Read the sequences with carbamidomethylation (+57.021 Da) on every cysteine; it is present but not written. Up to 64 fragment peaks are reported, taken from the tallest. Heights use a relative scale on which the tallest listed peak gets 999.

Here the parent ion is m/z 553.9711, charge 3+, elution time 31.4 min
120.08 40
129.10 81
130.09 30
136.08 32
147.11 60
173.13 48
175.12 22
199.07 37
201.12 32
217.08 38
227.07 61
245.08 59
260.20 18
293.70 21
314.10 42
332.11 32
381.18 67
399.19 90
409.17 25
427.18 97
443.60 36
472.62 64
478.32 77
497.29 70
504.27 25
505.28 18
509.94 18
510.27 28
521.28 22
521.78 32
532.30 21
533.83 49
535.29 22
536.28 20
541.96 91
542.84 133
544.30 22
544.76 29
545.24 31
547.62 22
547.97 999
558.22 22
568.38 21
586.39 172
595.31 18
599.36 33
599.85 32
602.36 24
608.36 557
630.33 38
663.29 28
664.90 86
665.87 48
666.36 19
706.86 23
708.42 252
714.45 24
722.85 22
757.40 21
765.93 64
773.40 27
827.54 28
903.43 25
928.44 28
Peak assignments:
147.11,y1 +K
260.20,y2 +I
586.39,y5 +PKT
293.70,y5(2+)
714.45,y6 +Q
827.54,y7 +L
478.32,y8(2+) +K
542.84,y9(2+) +E
608.36,y10(2+) +M
664.90,y11(2+) +I
443.60,y11(3+)
708.42,y12(2+) +S
472.62,y12(3+)
765.93,y13(2+) +D
245.08,b2 +ED
332.11,b3 +S
757.40,b13(2+)
129.10,y1-H2O
130.09,y1-NH3
568.38,y5-H2O
533.83,y9-H2O(2+)
599.36,y10-H2O(2+)
599.85,y10-NH3(2+)
227.07,b2-H2O
314.10,b3-H2O
427.18,b4-H2O
558.22,b5-H2O
928.44,b8-H2O
217.08,a2
547.97,p-H2O(3+)
173.13,internal SI-CO
201.12,internal SI
Candidates:
* EDSIMEKLQPKTIK, probability 99%
Modified residues: none
Chemical formula: C72H126N18O24S
Monoisotopic mass: 1658.8913 Da
Mass error: +0.1 ppm
Share of listed intensity explained: 76%
Neutral mass: 1658.891 Da
Order not shown by the fragments: P10-T12

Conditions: Conditions of this sample: run type: standard. Fragmentation type: HCD. Origin: chemical peptide synthesis.